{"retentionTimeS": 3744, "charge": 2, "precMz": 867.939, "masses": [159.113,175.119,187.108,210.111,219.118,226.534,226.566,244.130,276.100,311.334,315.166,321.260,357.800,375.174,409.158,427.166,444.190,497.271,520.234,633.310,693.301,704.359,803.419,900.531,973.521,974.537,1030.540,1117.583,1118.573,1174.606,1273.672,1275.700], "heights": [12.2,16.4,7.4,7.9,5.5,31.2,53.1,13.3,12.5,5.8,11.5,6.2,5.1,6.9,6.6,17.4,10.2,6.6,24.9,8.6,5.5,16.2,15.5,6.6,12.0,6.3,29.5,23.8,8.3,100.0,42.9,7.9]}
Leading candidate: SVGAM[+15.9949]VGSGGIVAITEDR, probability 99%
Mods: oxidation on M5
Chemical formula: C71H123N21O27S
Calculated monoisotopic mass: 1733.8618 Da
Bond coverage: 13 of 17
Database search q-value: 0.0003
Residues whose order the peaks leave open: S1-V2, G10-I11, T15-D17
Explained peaks:
159.113,a2
175.119,y1
187.108,b2
244.130,b3
276.100,internal GAM[+15.9949]
315.166,b4
444.190,b5-18
497.271,b6-64
520.234,y4
633.310,y5
704.359,y6
803.419,y7
973.521,y9
1030.540,y10
1117.583,y11
1174.606,y12
1273.672,y13

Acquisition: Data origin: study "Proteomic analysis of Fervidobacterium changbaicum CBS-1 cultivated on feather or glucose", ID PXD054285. Source organism: Fervidobacterium changbaicum. The sample: strain: CBS-1; genome: CP026721. Protein digestion was performed with trypsin. Measurements were performed with Orbitrap Exploris 480 as the instrument.